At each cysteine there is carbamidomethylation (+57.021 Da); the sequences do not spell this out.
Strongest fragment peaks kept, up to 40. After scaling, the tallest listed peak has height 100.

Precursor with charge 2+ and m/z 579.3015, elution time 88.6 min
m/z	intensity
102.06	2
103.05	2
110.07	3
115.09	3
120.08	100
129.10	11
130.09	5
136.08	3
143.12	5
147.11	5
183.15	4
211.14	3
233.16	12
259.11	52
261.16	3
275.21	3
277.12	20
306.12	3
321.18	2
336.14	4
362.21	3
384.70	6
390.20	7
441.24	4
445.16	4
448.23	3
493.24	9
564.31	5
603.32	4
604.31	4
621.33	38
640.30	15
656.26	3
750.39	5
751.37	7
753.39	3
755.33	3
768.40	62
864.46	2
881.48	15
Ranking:
#1 (ac)-SFLFGSRSSK | near certain
Mods: acetylation on the N-terminus | Chemical formula: C52H80N14O16 | Explained intensity: 85% | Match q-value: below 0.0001 | From protein: MOB kinase activator 1B (Mob1b, Q8BPB0) | Taxon: Mus musculus | Residues whose order the peaks leave open: S1-F2, S6-R7
Identified fragments: 102.06 [a1+] | 120.08 [Imm-F] | 129.10 [y1-H2O+] | 130.09 [y1-NH3+] | 147.11 [y1+] | 233.16 [internal FL-CO] | 259.11 [b2-H2O+] | 261.16 [internal FL] | 277.12 [b2+] | 321.18 [y3+] | 362.21 [a3+] | 384.70 [y7++] | 390.20 [b3+] | 441.24 [y8++] | 448.23 [internal FGSR] | 564.31 [y5+] | 603.32 [y6-H2O+] | 604.31 [y6-NH3+] | 621.33 [y6+] | 750.39 [y7-H2O+] | 751.37 [y7-NH3+] | 768.40 [y7+] | 864.46 [y8-NH3+] | 881.48 [y8+]

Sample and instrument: This one is from Mus musculus. Sample conditions: fraction: SAX fraction pH 11. The peptides result from digestion with trypsin. The fragmentation method was HCD.